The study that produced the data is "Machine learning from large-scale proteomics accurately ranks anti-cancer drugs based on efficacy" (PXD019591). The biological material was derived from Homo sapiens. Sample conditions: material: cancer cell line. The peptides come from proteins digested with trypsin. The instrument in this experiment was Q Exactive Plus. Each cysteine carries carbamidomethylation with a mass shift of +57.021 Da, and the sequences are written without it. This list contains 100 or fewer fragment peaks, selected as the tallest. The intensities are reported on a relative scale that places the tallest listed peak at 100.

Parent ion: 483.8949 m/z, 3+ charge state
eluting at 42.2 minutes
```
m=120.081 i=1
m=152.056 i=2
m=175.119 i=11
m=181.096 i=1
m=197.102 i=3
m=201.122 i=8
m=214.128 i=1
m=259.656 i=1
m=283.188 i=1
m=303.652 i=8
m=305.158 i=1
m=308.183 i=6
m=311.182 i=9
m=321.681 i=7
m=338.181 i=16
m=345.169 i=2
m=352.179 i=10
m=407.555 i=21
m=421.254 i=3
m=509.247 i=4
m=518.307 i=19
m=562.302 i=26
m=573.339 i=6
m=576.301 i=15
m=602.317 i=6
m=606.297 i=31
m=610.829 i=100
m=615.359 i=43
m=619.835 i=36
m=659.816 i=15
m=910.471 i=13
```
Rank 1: MPGRPES(ph)PPVFR (almost certain, 99%)
Molecular formula: C61H97N18O19PS
Mass error: -0.5 ppm
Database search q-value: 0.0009
Precursor neutral mass: 1448.663 Da
Peptide ends: one end was not made by the enzyme
Fragment matches: 120.08 is Imm-F | 175.12 is y1 | 214.13 is int. GR | 259.66 is y4^2 | 305.16 is y2-NH3 | 308.18 is y5^2 | 311.18 is int. PGR | 421.25 is y3 | 518.31 is y4 | 562.30 is y10-H3PO4^2 | 610.83 is y11-H3PO4^2 | 615.36 is y5 | 659.82 is y11^2 | 910.47 is y8-H3PO4